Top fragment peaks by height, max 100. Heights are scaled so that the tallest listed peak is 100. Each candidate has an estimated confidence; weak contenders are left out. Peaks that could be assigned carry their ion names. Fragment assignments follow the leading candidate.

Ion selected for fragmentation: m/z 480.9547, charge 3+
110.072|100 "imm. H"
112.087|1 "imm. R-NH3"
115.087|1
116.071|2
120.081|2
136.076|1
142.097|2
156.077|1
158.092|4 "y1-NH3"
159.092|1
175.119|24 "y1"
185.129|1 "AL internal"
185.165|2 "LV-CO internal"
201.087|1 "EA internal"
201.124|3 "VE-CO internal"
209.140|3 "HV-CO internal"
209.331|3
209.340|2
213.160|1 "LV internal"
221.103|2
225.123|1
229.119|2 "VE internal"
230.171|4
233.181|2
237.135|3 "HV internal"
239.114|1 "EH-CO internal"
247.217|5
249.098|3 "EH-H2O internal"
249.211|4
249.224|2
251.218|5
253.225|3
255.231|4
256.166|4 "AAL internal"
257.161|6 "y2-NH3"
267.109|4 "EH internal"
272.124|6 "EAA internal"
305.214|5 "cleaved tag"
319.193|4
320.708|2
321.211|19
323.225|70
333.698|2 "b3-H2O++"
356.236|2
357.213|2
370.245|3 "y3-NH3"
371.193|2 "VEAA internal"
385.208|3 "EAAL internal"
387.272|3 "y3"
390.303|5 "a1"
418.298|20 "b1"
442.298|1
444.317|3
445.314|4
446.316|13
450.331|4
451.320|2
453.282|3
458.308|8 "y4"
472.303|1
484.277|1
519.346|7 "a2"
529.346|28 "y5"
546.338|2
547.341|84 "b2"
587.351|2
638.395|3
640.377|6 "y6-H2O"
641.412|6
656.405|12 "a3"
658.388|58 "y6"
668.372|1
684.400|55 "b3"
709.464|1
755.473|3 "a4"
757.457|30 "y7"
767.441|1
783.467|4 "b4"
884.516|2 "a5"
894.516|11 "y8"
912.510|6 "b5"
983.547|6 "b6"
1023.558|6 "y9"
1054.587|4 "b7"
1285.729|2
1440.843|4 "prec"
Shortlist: {"(tmtpro)-LEHVEAALVR": "99%"}
Formula: C58[13C]7H110N16[15N]2O18 | Calculated mass: 1439.8421 Da | Precursor mass error: +0.1 ppm | Backbone bonds with an ion: 8 of 9 | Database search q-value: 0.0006 | From protein: Alpha-1-antitrypsin-like isoform X1 (LOC103056874, A0A9F5IM52) | Location: 308-317 | Measured neutral mass: 1439.842 Da | Order not shown by the fragments: L8-V9

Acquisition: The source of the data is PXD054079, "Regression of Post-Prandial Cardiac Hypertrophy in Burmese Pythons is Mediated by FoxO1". Origin (species): Python bivittatus. Sample conditions: material: heart ventricle tissue; mixed: pooled feeding timepoints (TMT multiplex). The protease used was trypsin. The instrument in this experiment was Q Exactive HF-X. Fragments with a clear isotope pattern were recalculated as singly charged ions.